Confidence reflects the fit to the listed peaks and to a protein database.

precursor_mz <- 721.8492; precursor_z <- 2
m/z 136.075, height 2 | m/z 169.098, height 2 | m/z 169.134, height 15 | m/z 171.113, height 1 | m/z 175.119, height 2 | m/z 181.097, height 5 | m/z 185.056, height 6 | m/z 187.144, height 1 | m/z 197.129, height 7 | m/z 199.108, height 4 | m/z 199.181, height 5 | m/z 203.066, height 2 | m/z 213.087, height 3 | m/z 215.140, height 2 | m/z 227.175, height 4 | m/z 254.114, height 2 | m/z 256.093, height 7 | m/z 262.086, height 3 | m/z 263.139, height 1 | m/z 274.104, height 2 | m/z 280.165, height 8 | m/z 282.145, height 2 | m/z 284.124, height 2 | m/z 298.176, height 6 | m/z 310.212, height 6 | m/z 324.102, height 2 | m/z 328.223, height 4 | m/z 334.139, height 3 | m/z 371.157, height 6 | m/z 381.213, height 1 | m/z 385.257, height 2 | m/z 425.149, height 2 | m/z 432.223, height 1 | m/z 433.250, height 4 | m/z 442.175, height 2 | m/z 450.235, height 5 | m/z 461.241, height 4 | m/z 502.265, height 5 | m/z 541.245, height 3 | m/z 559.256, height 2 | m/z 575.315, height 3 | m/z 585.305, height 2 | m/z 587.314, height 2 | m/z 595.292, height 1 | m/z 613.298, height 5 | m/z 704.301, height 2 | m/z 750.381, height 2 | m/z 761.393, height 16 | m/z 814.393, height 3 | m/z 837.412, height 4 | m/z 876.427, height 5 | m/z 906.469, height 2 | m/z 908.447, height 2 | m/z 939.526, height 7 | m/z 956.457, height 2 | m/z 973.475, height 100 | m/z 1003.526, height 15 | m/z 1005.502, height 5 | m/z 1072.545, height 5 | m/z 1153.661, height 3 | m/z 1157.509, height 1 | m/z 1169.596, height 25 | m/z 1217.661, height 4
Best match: DSAPVPDWSEIAR (confidence 99%)
Calculated monoisotopic mass: 1441.6838 Da | Share of listed intensity explained: 59% | Protein: Lysosomal-associated transmembrane protein 4A isoform X1 (LOC113498588, A0A7E5W2F7) | Taxon: Trichoplusia ni | Residues the ladder does not order: D1-S2, S9-A12
Peaks accounted for: int. AP (169.098) | int. PV-CO (169.134) | y1 (175.119) | b2-H2O (185.056) | int. PV (197.129) | b2 (203.066) | int. PD (213.087) | b3-H2O (256.093) | b3 (274.104) | b4 (371.157) | y5 (575.315) | y10^2 (585.305) | int. PVPDW (595.292) | y6 (761.393) | y7 (876.427) | y8-NH3 (956.457) | y8 (973.475) | y9 (1072.545) | y10 (1169.596)

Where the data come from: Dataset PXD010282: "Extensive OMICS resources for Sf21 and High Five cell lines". Species listed for the study: Spodoptera frugiperda and Trichoplusia ni. Proteins were digested with trypsin. Multiply charged fragments may be listed at their singly charged m/z, since the data were charge-deconvoluted.